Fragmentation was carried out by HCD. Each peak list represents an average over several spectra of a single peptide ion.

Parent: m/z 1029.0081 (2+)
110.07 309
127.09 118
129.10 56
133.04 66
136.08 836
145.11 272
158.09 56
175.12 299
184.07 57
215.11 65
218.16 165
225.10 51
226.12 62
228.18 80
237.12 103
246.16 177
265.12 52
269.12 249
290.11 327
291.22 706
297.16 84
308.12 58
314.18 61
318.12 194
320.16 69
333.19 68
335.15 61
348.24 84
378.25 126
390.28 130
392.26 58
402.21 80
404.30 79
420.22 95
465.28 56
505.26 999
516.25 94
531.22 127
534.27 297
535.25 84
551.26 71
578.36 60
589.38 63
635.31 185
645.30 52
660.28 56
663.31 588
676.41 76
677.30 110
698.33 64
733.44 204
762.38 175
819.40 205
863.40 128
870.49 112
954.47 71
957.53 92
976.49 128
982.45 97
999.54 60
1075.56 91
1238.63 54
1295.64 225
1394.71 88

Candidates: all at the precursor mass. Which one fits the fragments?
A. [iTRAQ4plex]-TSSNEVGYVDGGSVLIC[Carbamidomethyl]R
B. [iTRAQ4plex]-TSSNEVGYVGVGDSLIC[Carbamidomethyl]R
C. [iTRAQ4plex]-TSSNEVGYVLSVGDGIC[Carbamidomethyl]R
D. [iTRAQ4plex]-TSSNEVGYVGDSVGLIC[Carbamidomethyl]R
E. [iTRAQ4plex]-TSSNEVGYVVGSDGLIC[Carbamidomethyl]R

The answer is [iTRAQ4plex]-TSSNEVGYVLSVGDGIC[Carbamidomethyl]R, option C. Matched fragment ions of the b and y series: 15 for A, 15 for B, 18 for C, 15 for D and 15 for E.

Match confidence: 99%
Matched peaks: y4 = 505.26, immonium Y = 136.08, b5 = 663.31, y1 = 175.12, b4 = 534.27, intact tag = 145.11, y12 = 1295.64, b7 = 819.40, y2-NH3 = 318.12, a5 = 635.31, b1 = 246.16, b6 = 762.38, a1 = 218.16, y9 = 976.49, y8 = 863.40, y6 = 677.30, b8 = 982.45, b3 = 420.22, b4-H2O = 516.25, y10 = 1075.56, y13 = 1394.71, b3-H2O = 402.21, a8 = 954.47, internal-VGY = 320.16, b2 = 333.19, immonium C(cam) = 133.04, y2 = 335.15, y6-NH3 = 660.28, y1-NH3 = 158.09, y11 = 1238.63, b5-H2O = 645.30